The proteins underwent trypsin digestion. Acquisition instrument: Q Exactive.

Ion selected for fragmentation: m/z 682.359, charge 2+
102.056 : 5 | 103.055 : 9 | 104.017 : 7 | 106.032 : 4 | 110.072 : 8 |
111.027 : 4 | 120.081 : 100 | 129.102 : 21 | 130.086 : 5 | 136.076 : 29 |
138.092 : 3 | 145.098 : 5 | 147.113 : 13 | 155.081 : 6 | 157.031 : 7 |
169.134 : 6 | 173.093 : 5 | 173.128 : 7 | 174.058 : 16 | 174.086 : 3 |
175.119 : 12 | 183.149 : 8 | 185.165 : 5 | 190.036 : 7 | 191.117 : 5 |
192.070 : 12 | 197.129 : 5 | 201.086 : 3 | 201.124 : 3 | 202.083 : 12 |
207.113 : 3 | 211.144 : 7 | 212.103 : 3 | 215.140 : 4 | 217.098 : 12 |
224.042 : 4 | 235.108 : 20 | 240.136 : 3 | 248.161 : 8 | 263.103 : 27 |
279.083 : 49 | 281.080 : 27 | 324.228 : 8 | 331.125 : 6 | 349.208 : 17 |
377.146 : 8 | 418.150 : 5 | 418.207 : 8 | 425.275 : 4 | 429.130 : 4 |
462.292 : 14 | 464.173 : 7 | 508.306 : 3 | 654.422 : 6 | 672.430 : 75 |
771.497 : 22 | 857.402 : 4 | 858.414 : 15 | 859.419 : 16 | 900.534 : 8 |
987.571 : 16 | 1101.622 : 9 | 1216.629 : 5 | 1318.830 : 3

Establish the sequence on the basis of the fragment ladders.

Given a precursor m/z of 682.359 and a charge of 2+, the neutral mass equals 1362.703 Da.

The y ions, taken from the C-terminus, build up from water plus a proton (19.018):
y1 147.113: +128.095 = K
y2 248.161: +101.048 = T
y3 349.208: +101.047 = T
y4 462.292: +113.084 = L/I
y6 672.430: +210.138 = a gap that could be L/I + P
y7 771.497: +99.067 = V
y8 900.534: +129.037 = E
y9 987.571: +87.037 = S
y10 1101.622: +114.051 = N
The gap from the last y ion to the whole peptide (MH+) is 262.09, which corresponds to a gap that could be D + F, or M + M

Reading the b ions from the N-terminus, with a proton (1.007) as the start:
b2 263.103: +262.096 = a gap that could be D + F, or M + M
b3 377.146: +114.043 = N
b4 464.173: +87.027 = S

Sequence with mass gaps: <gap 262.096>NSEV<gap 210.138>LTTK. Read L as L or I.

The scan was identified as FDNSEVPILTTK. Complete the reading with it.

The gap of 262.096 is FD, calculated 262.095.
The gap of 210.138 is PI, calculated 210.137.
Total: 1362.703 Da calculated, 1362.703 Da from the precursor.

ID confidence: 0.99
Peak identities: {"147.113": "y1", "248.161": "y2", "349.208": "y3", "462.292": "y4", "672.430": "y6", "771.497": "y7", "900.534": "y8", "987.571": "y9", "1101.622": "y10", "263.103": "b2", "377.146": "b3", "464.173": "b4", "129.102": "y1-H2O", "130.086": "y1-NH3", "654.422": "y6-H2O", "235.108": "a2", "169.134": "int VP-CO", "174.086": "int NS-CO", "183.149": "int PI-CO", "197.129": "int VP", "202.083": "int NS", "211.144": "int PI", "215.140": "int LT", "324.228": "int PIL", "331.125": "int NSE", "425.275": "int PILT", "102.056": "immonium E", "120.081": "immonium F"}